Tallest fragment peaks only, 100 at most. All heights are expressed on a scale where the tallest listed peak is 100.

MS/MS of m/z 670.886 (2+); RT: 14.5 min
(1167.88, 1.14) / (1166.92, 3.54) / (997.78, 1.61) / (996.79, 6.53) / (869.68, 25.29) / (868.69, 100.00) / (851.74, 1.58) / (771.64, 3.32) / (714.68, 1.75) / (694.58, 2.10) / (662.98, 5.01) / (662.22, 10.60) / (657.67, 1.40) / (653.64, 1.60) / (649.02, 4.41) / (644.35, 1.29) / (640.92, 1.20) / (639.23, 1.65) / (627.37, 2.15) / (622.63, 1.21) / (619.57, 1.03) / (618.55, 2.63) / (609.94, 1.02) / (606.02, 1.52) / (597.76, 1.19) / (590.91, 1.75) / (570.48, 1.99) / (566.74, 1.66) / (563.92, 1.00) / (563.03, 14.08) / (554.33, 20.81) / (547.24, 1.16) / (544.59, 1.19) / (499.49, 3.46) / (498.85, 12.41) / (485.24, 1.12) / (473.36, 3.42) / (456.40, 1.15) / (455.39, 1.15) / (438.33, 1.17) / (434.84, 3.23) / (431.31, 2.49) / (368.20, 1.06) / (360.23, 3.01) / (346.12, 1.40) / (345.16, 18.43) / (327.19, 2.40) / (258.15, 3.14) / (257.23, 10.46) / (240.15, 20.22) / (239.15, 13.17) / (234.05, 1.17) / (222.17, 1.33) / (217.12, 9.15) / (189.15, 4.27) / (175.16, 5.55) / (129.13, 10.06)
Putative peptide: SEQKPGGLLAGKR
How sure: firm
Alternatives: none close
Matched intensity: 65% | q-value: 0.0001 | Protein match: Enoyl-[acyl-carrier-protein] reductase [NADH] (Mchl_4661, B7KQ42) | Location: 2-14 | Taxon: Methylorubrum extorquens | Neutral mass: 1339.757 Da | Residues whose order the peaks leave open: S1-E2, G7-L9, G11-K12
Peak identities: 868.69 is y9 | 869.68 is y9 iso1 | 345.16 is b3 | 563.03 is y11^2 | 498.85 is y10^2 | 662.22 is prec-18^2 | 217.12 is b2 | 996.79 is y10 | 175.16 is y1 | 189.15 is a2 | 1166.92 is b12 | 473.36 is b4 | 771.64 is y8 | 434.84 is y9^2 | 360.23 is y3 | 618.55 is y12-18^2 | 431.31 is y4 | 327.19 is b3-18 | 627.37 is b6 | 997.78 is y10 iso1 | 1167.88 is b12 iso1

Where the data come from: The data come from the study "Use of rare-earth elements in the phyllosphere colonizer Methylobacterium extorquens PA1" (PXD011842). The sample was taken from Methylorubrum extorquens PA1. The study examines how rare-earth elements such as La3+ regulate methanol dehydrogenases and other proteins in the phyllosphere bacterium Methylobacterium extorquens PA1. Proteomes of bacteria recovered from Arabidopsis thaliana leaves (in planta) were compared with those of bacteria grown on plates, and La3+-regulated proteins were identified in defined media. Experimental condition: strain: PA1; material: bacterial cells. Protease: trypsin. Fragmentation by HCD; spectra measured on Orbitrap Fusion. Fragment masses are of low resolution, good to about 0.5 m/z.